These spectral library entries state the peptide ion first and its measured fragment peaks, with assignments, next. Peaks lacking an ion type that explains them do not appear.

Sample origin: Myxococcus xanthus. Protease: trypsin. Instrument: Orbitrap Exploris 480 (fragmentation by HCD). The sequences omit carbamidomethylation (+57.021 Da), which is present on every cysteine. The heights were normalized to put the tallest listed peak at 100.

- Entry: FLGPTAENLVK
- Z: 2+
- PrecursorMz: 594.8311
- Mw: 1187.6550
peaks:
928.509 | 100 "y9";
436.248 | 32 "y8^2";
341.255 | 23 "y3-18";
261.159 | 23 "b2";
871.488 | 21 "y8";
774.434 | 17 "y7";
673.390 | 16 "y6";
455.753 | 13 "y9-18^2";
464.758 | 12 "y9^2";
602.348 | 9 "y5";
378.715 | 9 "y7-18^2";
318.181 | 7 "b3";
585.826 | 7 "p-18^2";
473.311 | 6 "y4";
1041.598 | 5 "y10";
256.131 | 4 "GPT internal";
911.482 | 4 "y9-17";
910.497 | 3 "y9-18";
521.300 | 2 "y10^2";
626.314 | 2 "PTAENL internal"
Chance of being right: 90%

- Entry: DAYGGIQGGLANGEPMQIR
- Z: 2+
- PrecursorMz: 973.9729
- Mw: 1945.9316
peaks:
644.355 | 100 "y5";
1242.629 | 97 "y12";
1370.686 | 78 "y13";
1015.501 | 60 "y9";
944.464 | 47 "y8";
830.420 | 38 "y7";
464.179 | 30 "b5";
1303.605 | 28 "b14";
1185.605 | 27 "y11";
1353.657 | 22 "y13-17";
577.262 | 22 "b6";
549.265 | 18 "a6";
1128.582 | 17 "y10";
1597.811 | 11 "y16";
288.203 | 11 "y2";
965.465 | 11 "p-17^2";
416.261 | 9 "y3";
773.397 | 9 "y6";
436.183 | 9 "a5";
1540.799 | 8 "y15";
932.455 | 8 "b10";
819.366 | 8 "b9";
1225.611 | 8 "y12-17";
705.320 | 7 "b7";
350.136 | 7 "b3";
964.961 | 7 "p-18^2";
407.156 | 7 "b4";
677.337 | 7 "y13-17^2";
685.845 | 7 "y13^2";
1483.781 | 7 "y14";
559.255 | 6 "b6-18";
676.844 | 6 "y13-18^2";
356.195 | 6 "GGIQ internal";
762.350 | 6 "b8";
687.309 | 6 "b7-18";
301.115 | 6 "NGE internal";
880.948 | 6 "y17^2";
799.401 | 5 "y16^2";
627.327 | 5 "y5-17";
446.164 | 5 "b5-18";
801.347 | 4 "b9-18";
1352.682 | 4 "y13-18";
299.173 | 4 "GIQ internal";
1117.527 | 4 "b12";
688.301 | 3 "b7-17";
985.469 | 3 "b11-18";
1003.481 | 3 "b11";
278.113 | 3 "YGG internal";
770.894 | 3 "y15^2"
Chance of being right: 99%

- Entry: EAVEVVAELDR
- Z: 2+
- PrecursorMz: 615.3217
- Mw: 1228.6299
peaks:
702.377 | 100 "y6";
603.310 | 72 "y5";
930.488 | 70 "y8";
801.445 | 65 "y7";
411.187 | 30 "b4-18";
300.154 | 25 "b3";
429.197 | 21 "b4";
282.144 | 18 "b3-18";
1029.559 | 17 "y9";
328.186 | 12 "VEV internal";
403.231 | 11 "y3";
510.254 | 11 "b5-18";
912.475 | 7 "y8-18";
528.270 | 7 "b5";
399.221 | 7 "AVEV internal";
290.146 | 5 "y2";
1011.537 | 5 "y9-18";
606.807 | 4 "p-17^2";
609.326 | 4 "b6-18";
358.160 | 3 "ELD internal"
Chance of being right: 99%

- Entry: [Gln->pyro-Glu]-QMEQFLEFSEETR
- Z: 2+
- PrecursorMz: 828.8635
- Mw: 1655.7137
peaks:
897.393 | 100 "y7";
1010.483 | 85 "y8";
768.349 | 75 "y6";
647.250 | 67 "b5";
500.181 | 66 "b4";
1157.549 | 42 "y9";
621.286 | 37 "y5";
372.122 | 31 "b3";
258.108 | 28 "EQ internal";
389.150 | 19 "MEQ internal";
276.168 | 14 "y2";
760.344 | 12 "b6";
405.212 | 10 "y3";
534.253 | 9 "y4";
879.388 | 8 "y7-18";
472.185 | 7 "a4";
634.302 | 6 "y10-18^2";
699.328 | 6 "y11-17^2"
Chance of being right: 99%

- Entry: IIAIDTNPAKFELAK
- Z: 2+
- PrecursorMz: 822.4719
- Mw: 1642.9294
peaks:
298.213 | 100 "b3";
709.389 | 73 "y13^2";
1233.650 | 69 "y11";
903.533 | 62 "y8";
1417.774 | 58 "y13";
1118.623 | 31 "y10";
1346.731 | 26 "y12";
673.870 | 26 "y12^2";
765.932 | 24 "y14^2";
1017.569 | 21 "y9";
331.235 | 18 "y3";
757.425 | 17 "y14-17^2";
607.347 | 15 "y5";
1313.707 | 13 "b12";
383.301 | 12 "a4";
617.327 | 11 "y11^2";
300.156 | 11 "AID internal";
526.324 | 10 "b5";
1216.621 | 10 "y11-17";
559.816 | 9 "y10^2";
297.193 | 8 "PAK internal";
1400.742 | 8 "y13-17";
813.963 | 8 "p-17^2";
1426.799 | 8 "b13";
460.278 | 7 "y4";
735.445 | 7 "y6";
813.475 | 7 "p-18^2";
741.420 | 7 "b7";
700.385 | 7 "y13-18^2";
411.294 | 7 "b4";
413.241 | 7 "IAID internal";
1498.843 | 6 "b14 iso1";
1497.842 | 4 "b14";
1215.646 | 4 "y11-18";
1399.780 | 4 "y13-18";
1185.677 | 4 "b11 iso1";
806.485 | 4 "y7";
657.362 | 4 "b12^2";
1329.729 | 4 "y12-17";
573.304 | 3 "PAKFE internal";
1101.603 | 3 "y10-17";
723.404 | 3 "b7-18";
1000.545 | 3 "y9-17";
1184.673 | 3 "b11";
1037.612 | 3 "b10";
627.381 | 3 "b6";
608.821 | 3 "y11-17^2";
331.126 | 2 "DTN internal";
589.334 | 2 "y5-18";
609.367 | 2 "b6-18";
724.386 | 2 "b7-17";
277.119 | 2 "FE internal";
452.272 | 2 "y8^2";
885.523 | 2 "y8-18";
665.363 | 2 "y12-17^2";
312.156 | 2 "IDT-18 internal";
330.168 | 2 "IDT internal";
509.296 | 2 "y9^2";
664.868 | 2 "y12-18^2";
443.253 | 2 "y4-17"
Chance of being right: 99%

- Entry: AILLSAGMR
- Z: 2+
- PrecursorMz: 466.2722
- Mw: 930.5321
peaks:
747.421 | 100 "y7";
521.249 | 70 "y5";
634.333 | 59 "y6";
298.212 | 23 "b3";
434.214 | 10 "y4";
363.180 | 7 "y3";
422.243 | 4 "y8-17^2";
365.210 | 4 "y7-18^2";
346.156 | 3 "y3-17"
Chance of being right: 99%